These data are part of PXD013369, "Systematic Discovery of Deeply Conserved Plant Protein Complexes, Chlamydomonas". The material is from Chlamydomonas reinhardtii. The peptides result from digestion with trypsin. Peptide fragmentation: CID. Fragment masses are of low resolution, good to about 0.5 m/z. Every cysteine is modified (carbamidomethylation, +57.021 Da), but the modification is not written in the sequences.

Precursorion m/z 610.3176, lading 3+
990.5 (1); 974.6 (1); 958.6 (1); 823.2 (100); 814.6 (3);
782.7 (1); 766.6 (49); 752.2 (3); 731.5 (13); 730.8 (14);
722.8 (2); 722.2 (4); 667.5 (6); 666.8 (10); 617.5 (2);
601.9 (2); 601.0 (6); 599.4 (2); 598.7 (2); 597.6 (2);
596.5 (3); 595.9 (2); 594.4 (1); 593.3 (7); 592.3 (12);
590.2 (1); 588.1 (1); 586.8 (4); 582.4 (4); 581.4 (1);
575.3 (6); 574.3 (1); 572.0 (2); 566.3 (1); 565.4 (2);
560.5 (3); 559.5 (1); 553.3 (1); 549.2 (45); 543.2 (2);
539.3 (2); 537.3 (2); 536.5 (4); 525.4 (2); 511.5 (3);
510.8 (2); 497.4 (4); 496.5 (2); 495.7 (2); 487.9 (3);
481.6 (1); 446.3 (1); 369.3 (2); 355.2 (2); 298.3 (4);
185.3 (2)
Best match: AILAQVNEYMDHLGVR
Match confidence: near certain
Could also be: none
Modifications: none; Elemental formula: C80H129N23O24S; Monoisotopic mass: 1827.9302 Da; Mass error: +0.4 ppm; Share of listed intensity explained: 67%; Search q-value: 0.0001; Neutral mass: 1827.931 Da; Stretches of unproven order: Y9-R16
Explained peaks:
| m/z | ion |
|---|---|
| 298.3 | b3 |
| 369.3 | b4 |
| 495.7 | y8++ |
| 497.4 | b5 |
| 511.5 | y13+++ |
| 549.2 | y14+++ |
| 560.5 | y9++ |
| 586.8 | y15+++ |
| 596.5 | b6 |
| 617.5 | y10++ |
| 666.8 | y11++ |
| 730.8 | y12++ |
| 766.6 | y13++ |
| 823.2 | y14++ |